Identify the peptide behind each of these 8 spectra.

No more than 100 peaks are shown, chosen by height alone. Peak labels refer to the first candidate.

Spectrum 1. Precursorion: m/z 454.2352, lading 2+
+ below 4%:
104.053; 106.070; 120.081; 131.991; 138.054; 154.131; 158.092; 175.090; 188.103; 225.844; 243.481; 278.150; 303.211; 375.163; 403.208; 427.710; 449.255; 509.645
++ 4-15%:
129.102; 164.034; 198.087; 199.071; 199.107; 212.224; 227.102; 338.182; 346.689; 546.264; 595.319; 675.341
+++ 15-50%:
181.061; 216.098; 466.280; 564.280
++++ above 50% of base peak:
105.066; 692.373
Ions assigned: 129.102 y1-H2O, 188.103 a2, 198.087 b2-H2O, 199.071 b2-NH3, 199.107 internal-PE-CO, 216.098 b2, 227.102 internal-PE, 303.211 y2, 338.182 y5-NH3++, 346.689 y5++, 449.255 y3-NH3, 466.280 y3, 546.264 internal-PEYR, 595.319 y4, 675.341 y5-NH3, 692.373 y5
Potential peptides:
  SQPEYRK (confident, 98%)
Chemical formula: C39H62N12O13; Precursor mass error: -0.1 ppm; Bond coverage: 4 of 6; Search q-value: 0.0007; Taxon: Bacillus subtilis

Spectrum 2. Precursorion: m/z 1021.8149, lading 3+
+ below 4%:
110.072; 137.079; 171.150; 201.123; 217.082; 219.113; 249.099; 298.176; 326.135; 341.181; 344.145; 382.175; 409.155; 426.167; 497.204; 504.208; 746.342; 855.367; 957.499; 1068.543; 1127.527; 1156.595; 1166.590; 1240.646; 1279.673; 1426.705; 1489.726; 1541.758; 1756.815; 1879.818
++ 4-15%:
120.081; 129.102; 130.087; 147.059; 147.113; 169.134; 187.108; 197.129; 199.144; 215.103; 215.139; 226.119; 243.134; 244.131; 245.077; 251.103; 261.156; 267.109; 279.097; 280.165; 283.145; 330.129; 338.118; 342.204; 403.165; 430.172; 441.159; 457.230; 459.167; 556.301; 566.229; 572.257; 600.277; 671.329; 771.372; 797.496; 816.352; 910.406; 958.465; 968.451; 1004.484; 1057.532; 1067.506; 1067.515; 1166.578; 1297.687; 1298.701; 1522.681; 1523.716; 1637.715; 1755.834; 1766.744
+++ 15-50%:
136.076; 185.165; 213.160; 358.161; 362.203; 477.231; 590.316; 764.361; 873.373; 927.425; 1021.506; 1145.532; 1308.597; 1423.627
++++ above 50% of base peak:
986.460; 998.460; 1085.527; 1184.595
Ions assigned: 110.072 immonium H, 120.081 immonium F, 129.102 y1-H2O, 130.087 y1-NH3, 136.076 immonium Y, 137.079 immonium Y isotope, 147.113 y1, 171.150 internal-VV-CO, 185.165 internal-LV-CO, 187.108 internal-DV-CO, 197.129 internal-LT-H2O, 199.144 internal-VV, 213.160 internal-LV, 215.103 internal-DV, 215.139 internal-LT, 217.082 internal-TD, 219.113 internal-FA, 243.134 internal-IE, 244.131 y2-NH3, 245.077 internal-ED, 249.099 b2-H2O, 251.103 internal-DY-CO, 261.156 y2, 267.109 b2, 279.097 internal-DY, 326.135 internal-EDV-H2O, 330.129 internal-DVD, 338.118 internal-YC[+71.0371], 342.204 internal-VIE, 344.145 internal-EDV, 358.161 internal-IED, 362.203 y3, 382.175 internal-YFA, 403.165 internal-C[+71.0371]LD, 409.155 internal-AYC[+71.0371], 426.167 internal-DYF, 430.172 b3, 457.230 internal-VIED, 477.231 y4, 497.204 internal-DYFA, 566.229 internal-YC[+71.0371]LD, 590.316 y5, 600.277 b5, 746.342 y6-H2O, 764.361 y6, 771.372 b14++, 816.352 b7, 855.367 b8-H2O, 873.373 b8, 910.406 y7-NH3, 927.425 y7, 958.465 a9, 968.451 b9-H2O, 986.460 b9, 998.460 y8, 1057.532 a10, 1067.515 b10-H2O, 1085.527 b10, 1127.527 y9-H2O, 1145.532 y9, 1156.595 a11, 1166.590 b11-H2O, 1184.595 b11, 1279.673 b12-H2O, 1297.687 b12, 1298.701 b12 isotope, 1308.597 y10, 1423.627 y11, 1426.705 b13, 1522.681 y12, 1541.758 b14, 1637.715 y13, 1755.834 b16, 1766.744 y14
Potential peptides:
  EHYGLTDGLVVIEDVDYFAYC[+71.0371]LDTNK (fairly confident, 90%)
Taxon: Bacillus subtilis

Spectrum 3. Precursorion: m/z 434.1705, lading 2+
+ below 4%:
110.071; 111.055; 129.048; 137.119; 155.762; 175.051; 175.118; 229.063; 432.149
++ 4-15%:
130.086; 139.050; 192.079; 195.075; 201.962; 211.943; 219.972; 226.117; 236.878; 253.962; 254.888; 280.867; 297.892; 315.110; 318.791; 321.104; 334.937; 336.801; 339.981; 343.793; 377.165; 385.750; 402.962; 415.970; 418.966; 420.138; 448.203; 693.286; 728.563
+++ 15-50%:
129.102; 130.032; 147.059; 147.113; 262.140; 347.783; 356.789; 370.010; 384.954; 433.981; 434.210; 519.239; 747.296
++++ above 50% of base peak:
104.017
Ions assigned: 129.102 y1-H2O, 130.086 y1-NH3, 147.059 a1, 147.113 y1, 262.140 y2, 321.104 a2, 377.165 y3, 420.138 b3, 448.203 y4, 519.239 y5, 693.286 y6
Potential peptides:
  C[+71.0371]C[+71.0371]AADDK (fairly confident, 90%)
Taxon: Bos taurus

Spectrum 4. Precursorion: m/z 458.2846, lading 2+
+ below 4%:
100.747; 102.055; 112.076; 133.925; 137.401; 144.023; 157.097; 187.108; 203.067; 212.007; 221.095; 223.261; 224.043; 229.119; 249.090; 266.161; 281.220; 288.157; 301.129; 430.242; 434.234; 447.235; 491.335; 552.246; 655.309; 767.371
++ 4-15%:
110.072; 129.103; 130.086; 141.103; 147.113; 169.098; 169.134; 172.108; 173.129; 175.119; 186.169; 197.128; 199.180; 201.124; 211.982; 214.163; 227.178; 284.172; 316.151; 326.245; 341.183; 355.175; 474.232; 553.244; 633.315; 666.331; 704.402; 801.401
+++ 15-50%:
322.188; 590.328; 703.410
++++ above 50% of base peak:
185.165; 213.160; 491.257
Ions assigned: 129.103 internal-VG-CO, 157.097 internal-VG, 175.119 y1, 185.165 a2, 186.169 a2 isotope, 199.180 internal-IL-CO, 213.160 b2, 214.163 b2 isotope, 227.178 internal-IL, 326.245 b3, 434.234 y4, 474.232 y5-NH3, 491.257 y5, 590.328 y6, 703.410 y7
Potential peptides:
  VILVGASTR (confident, 99%)
Chemical formula: C40H74N12O12; Precursor mass error: -0.3 ppm; Bond coverage: 5 of 8; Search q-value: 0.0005; Taxon: Bacillus subtilis

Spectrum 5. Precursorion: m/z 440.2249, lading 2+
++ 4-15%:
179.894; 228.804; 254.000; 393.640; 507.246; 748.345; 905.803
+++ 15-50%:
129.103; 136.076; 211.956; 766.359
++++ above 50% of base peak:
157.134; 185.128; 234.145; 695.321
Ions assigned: 129.103 y1-H2O, 157.134 a2, 185.128 b2, 234.145 y2, 507.246 y5, 695.321 y7, 748.345 y8-H2O, 766.359 y8
Potential peptides:
  IATSTGDSK (confident, 99%)
Chemical formula: C35H62N10O16; Precursor mass error: +0.8 ppm; Bond coverage: 4 of 8; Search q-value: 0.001; Taxon: Bacillus subtilis

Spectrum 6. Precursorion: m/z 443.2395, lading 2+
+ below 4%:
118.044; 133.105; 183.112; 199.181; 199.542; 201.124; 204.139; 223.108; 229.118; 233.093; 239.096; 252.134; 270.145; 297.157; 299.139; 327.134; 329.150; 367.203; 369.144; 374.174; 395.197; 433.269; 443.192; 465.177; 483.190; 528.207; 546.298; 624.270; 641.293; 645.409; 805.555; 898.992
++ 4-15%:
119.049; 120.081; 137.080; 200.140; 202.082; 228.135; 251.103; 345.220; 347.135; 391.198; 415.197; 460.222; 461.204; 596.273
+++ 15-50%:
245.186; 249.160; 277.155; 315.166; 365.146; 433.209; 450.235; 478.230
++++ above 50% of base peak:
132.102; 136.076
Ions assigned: 132.102 y1, 133.105 y1 isotope, 136.076 immonium Y, 137.080 immonium Y isotope, 200.140 internal-NL-CO, 202.082 internal-SN, 223.108 a2, 228.135 internal-NL, 233.093 b2-H2O, 245.186 y2, 249.160 internal-LY-CO, 251.103 b2, 277.155 internal-LY, 297.157 internal-SNL-H2O, 315.166 internal-SNL, 347.135 b3-H2O, 365.146 b3, 391.198 internal-NLY, 450.235 a4, 460.222 b4-H2O, 461.204 b4-NH3, 478.230 b4, 624.270 b5-NH3, 641.293 b5
Potential peptides:
  YSNLYLL (confident, 99%)
Chemical formula: C43H64N8O12; Precursor mass error: +0.1 ppm; Bond coverage: 5 of 6; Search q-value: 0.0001; Taxon: Bacillus subtilis

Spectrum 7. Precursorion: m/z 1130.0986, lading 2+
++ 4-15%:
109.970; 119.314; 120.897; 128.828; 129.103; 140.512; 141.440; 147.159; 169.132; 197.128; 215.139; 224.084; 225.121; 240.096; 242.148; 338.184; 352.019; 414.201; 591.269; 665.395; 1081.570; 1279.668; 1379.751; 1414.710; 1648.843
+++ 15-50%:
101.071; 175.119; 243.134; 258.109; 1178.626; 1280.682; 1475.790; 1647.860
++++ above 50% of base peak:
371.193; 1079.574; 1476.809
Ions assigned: 101.071 immonium Q, 169.132 internal-PV-CO, 175.119 y1, 197.128 internal-PV, 215.139 a2, 225.121 b2-H2O, 240.096 internal-EQ-H2O, 242.148 internal-QI, 243.134 b2, 258.109 internal-EQ, 338.184 y2, 371.193 b3, 414.201 internal-IEGN, 665.395 y5, 1079.574 y9, 1081.570 b10, 1178.626 y10, 1279.668 y11, 1475.790 y13
Potential peptides:
  IEQIEGNPVTVGEIDITLYR (fairly confident, 90%)
Chemical formula: C100H163N25O34; Precursor mass error: +1.4 ppm; Bond coverage: 9 of 19; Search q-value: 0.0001; Taxon: Bacillus subtilis

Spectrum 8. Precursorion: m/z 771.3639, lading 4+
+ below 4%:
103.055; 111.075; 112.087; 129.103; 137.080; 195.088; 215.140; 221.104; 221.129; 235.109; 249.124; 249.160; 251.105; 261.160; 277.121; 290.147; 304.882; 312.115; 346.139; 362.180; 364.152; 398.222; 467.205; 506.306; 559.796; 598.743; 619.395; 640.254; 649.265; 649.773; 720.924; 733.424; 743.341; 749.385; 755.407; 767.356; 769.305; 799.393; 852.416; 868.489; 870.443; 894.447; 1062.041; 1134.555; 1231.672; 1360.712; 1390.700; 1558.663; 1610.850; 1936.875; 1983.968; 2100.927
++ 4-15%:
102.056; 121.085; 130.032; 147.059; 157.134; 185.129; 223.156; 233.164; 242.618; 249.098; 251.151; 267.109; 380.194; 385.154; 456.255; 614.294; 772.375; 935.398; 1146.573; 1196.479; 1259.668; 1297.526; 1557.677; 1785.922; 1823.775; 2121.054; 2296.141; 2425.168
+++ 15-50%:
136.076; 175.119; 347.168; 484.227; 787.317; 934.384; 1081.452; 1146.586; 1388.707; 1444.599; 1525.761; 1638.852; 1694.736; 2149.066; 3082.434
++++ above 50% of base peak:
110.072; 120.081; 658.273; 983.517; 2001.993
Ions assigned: 102.056 immonium E, 110.072 immonium H, 111.075 immonium H isotope, 112.087 immonium R-NH3, 120.081 immonium F, 121.085 immonium F isotope, 136.076 immonium Y, 137.080 immonium Y isotope, 157.134 a2, 175.119 y1, 185.129 b2, 195.088 internal-HG, 215.140 internal-TL, 221.129 internal-FT-CO, 223.156 internal-HL-CO, 233.164 internal-LF-CO, 242.618 y4++, 249.098 internal-EH-H2O, 249.124 internal-FT, 251.151 internal-HL, 261.160 internal-LF, 267.109 internal-EH, 277.121 internal-FE, 290.147 y2, 312.115 internal-C[+71.0371]H, 346.139 internal-FTD-H2O, 347.168 y3, 362.180 internal-IEH-H2O, 364.152 internal-FTD, 380.194 internal-IEH, 385.154 y6-H2O++, 398.222 internal-HLF, 456.255 b4, 467.205 y4-NH3, 484.227 y4, 598.743 y9++, 649.265 y10++, 649.773 y10++ isotope, 658.273 y5, 755.407 b7, 769.305 y6-H2O, 787.317 y6, 868.489 b8, 934.384 y7, 983.517 b9, 1081.452 y8, 1146.573 b10, 1196.479 y9, 1231.672 a11, 1259.668 b11, 1297.526 y10, 1360.712 a12, 1388.707 b12, 1444.599 y11, 1525.761 b13, 1557.677 y12, 1610.850 a14, 1638.852 b14, 1694.736 y13, 1785.922 b15, 1823.775 y14, 1936.875 y15, 1983.968 b17-H2O, 2001.993 b17, 2149.066 b18, 2296.141 b19, 2425.168 b20, 3082.434 prec
Potential peptides:
  LADRPTTLDYIEHLFTDFFEC[+71.0371]HGDR (fairly confident, 90%)
Taxon: Bacillus subtilis

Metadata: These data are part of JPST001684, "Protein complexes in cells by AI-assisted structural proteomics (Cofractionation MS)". The origin of the sample is Bacillus subtilis subsp. subtilis str. 168. Enzyme used for proteolysis: trypsin. Data were collected on Q Exactive.